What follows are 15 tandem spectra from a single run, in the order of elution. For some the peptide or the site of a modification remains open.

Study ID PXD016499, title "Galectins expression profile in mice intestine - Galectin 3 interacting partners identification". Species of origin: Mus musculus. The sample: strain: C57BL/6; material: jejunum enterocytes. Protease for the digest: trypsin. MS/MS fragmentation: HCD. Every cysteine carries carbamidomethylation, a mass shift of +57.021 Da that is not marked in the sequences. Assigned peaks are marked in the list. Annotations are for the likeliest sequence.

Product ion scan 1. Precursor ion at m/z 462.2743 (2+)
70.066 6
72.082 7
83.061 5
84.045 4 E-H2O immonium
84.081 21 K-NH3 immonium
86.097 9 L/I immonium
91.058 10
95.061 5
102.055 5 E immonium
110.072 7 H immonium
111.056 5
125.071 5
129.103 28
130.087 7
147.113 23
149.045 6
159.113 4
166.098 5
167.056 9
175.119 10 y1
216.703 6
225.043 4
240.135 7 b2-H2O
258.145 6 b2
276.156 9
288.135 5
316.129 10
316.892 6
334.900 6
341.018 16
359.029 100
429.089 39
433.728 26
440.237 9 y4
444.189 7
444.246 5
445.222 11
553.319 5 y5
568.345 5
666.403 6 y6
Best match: KELIGHAR
Certainty: strong
Other contenders: n/a
Calculated mass: 922.5348 Da | Explained intensity: 19% | Cleavages seen: 4 of 7 | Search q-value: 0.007 | Order taken from the database: K1-E2, G5-A7

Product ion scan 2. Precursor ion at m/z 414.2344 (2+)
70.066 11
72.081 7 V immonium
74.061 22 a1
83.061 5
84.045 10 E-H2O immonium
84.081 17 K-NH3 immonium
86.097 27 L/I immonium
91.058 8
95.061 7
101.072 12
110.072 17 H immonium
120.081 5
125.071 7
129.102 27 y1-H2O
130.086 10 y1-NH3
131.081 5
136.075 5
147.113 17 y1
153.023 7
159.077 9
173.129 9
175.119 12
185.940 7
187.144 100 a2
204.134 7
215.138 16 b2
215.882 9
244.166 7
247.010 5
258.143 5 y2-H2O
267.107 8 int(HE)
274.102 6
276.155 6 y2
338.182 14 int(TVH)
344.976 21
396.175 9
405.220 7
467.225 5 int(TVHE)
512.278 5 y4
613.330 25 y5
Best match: TLTVHEK
Certainty: moderate
Other contenders: n/a

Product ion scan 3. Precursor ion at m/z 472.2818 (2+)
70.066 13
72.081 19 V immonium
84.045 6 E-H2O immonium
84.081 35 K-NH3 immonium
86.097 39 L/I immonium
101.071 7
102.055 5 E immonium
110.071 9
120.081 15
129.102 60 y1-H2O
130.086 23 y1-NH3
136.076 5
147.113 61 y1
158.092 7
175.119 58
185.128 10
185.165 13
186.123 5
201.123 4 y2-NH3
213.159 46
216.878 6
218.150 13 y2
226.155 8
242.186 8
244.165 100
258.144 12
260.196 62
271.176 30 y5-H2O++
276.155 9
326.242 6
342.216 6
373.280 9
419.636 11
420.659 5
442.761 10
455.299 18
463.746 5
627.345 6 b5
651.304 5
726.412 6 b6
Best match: RVEELVAK
Certainty: weak
Other contenders: n/a

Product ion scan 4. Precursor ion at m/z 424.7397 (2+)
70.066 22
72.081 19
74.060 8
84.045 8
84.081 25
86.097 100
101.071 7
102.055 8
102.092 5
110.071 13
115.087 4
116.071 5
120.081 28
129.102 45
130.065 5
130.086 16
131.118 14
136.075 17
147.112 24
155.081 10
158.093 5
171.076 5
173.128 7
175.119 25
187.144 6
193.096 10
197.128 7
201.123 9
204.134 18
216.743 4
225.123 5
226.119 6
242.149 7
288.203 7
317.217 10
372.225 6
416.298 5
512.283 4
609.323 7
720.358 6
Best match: none found

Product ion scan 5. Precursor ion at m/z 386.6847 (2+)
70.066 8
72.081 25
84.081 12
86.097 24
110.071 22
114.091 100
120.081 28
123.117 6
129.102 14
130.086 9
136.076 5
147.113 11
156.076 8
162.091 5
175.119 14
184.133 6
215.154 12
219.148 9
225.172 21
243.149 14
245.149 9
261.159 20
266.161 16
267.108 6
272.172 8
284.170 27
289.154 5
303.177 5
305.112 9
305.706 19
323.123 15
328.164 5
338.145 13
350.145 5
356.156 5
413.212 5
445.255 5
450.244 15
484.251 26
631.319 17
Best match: unassigned

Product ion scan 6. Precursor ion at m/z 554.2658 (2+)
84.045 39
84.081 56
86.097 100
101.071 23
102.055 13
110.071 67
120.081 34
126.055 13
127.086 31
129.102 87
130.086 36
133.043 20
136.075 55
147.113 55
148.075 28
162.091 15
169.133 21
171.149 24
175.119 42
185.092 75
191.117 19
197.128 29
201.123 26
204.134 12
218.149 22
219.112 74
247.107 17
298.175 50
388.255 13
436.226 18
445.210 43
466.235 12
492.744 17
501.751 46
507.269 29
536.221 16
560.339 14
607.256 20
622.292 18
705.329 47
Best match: no confident match

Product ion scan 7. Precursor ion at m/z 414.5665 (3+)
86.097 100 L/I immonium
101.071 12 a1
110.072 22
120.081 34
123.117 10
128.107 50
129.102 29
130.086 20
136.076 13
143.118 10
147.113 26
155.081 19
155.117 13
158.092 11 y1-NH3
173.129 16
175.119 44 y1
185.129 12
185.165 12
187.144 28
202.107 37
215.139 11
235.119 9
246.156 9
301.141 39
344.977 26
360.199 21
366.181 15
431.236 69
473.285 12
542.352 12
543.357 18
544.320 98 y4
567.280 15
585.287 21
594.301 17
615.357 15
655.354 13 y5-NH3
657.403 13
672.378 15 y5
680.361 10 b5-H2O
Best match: QERRQQQLR
Certainty: weak
Other contenders: TLAGDVKTSPPR (very weak)
Different peptides fit this precursor.

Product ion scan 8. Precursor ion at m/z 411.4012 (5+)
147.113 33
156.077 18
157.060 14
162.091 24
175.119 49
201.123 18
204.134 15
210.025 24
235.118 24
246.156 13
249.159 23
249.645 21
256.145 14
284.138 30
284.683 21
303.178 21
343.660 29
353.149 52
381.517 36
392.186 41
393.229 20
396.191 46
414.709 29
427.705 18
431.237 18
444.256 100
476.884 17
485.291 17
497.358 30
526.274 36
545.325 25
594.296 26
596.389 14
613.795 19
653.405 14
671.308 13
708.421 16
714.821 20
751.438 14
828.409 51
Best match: no confident match

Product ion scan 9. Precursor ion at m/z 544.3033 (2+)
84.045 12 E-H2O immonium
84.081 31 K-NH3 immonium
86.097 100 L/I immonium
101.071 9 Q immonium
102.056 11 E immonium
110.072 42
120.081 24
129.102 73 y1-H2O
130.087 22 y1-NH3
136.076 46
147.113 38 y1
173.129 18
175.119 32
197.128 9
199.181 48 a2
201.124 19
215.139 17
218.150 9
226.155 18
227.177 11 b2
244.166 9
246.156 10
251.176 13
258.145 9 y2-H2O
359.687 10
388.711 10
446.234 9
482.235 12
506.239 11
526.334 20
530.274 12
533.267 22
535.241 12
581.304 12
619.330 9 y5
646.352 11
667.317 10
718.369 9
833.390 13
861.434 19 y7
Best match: LINQLTEEK
Certainty: moderate
Other contenders: n/a

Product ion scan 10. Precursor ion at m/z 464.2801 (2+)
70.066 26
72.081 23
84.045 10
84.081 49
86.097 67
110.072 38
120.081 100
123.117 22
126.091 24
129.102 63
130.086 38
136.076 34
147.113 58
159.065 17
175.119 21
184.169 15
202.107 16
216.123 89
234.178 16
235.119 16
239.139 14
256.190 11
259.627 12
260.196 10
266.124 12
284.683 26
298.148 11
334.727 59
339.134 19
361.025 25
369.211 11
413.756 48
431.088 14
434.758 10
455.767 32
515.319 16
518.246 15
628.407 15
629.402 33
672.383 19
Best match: no confident match

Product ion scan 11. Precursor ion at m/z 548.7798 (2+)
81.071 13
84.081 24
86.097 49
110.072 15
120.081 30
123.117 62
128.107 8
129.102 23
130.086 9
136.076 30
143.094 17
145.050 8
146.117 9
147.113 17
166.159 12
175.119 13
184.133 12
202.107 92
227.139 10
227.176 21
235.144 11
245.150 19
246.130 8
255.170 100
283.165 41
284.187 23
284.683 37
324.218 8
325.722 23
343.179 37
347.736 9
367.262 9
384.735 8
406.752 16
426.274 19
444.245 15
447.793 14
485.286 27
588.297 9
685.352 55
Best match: no confident match

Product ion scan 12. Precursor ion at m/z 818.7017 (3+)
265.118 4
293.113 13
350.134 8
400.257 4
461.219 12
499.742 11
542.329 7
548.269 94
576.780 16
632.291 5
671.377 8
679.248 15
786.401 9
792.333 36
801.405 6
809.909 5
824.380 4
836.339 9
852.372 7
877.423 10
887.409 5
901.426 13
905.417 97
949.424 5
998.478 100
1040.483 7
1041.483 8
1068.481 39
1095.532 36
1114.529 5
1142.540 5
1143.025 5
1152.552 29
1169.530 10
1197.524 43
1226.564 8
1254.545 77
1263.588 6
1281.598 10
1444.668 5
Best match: not identified

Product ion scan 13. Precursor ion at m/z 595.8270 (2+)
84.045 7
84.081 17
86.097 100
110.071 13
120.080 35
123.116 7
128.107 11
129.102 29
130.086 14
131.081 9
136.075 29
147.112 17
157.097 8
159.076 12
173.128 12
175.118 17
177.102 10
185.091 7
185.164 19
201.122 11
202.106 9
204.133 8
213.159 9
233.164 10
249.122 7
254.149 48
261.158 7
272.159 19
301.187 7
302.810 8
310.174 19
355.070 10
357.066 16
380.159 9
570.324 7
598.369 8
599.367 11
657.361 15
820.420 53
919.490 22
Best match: no reliable match

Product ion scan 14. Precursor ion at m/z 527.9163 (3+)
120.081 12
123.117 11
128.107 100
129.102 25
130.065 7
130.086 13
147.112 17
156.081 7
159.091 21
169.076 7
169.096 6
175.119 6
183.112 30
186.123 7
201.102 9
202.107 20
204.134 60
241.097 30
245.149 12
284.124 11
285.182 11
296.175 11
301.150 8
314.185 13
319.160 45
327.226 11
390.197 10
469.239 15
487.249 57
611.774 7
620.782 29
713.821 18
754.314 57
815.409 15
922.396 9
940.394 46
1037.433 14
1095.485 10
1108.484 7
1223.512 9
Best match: unassigned

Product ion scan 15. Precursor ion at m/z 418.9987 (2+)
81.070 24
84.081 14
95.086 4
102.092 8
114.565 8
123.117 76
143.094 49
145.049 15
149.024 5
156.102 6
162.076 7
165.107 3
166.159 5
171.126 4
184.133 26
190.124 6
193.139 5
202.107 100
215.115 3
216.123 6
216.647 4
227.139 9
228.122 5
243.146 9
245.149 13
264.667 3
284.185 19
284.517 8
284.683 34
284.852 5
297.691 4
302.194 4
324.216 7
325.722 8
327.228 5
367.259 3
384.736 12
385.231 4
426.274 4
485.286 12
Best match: no reliable match